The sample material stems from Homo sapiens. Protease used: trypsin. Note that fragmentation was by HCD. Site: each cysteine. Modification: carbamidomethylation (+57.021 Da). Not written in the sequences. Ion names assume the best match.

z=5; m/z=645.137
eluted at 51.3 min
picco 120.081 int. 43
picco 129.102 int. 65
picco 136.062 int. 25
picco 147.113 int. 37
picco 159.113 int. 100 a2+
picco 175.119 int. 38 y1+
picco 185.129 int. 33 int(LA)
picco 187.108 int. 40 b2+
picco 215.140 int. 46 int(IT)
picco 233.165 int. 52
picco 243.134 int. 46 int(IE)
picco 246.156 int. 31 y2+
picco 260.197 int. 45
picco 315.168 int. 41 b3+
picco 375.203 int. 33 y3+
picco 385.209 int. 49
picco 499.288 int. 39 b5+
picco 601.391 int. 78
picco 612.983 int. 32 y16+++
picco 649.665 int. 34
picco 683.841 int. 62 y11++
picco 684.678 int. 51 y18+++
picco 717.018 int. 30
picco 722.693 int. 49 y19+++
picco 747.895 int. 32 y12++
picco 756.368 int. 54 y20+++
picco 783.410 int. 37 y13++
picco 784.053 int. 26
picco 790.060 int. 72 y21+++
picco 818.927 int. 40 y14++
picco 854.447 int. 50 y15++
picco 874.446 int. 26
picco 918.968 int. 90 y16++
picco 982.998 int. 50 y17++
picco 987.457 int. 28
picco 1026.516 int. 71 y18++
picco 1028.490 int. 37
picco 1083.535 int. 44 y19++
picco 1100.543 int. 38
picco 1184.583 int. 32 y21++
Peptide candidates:
- SVQLAIEITTNSQEAAAKHEAQRLEQEAR (prob. 99%)
Modifications: none
Intensity explained: 66%
Source protein: Major vault protein (MVP, Q14764)
Residues: 657-685
Protein's organism: Homo sapiens
Neutral mass: 3220.649 Da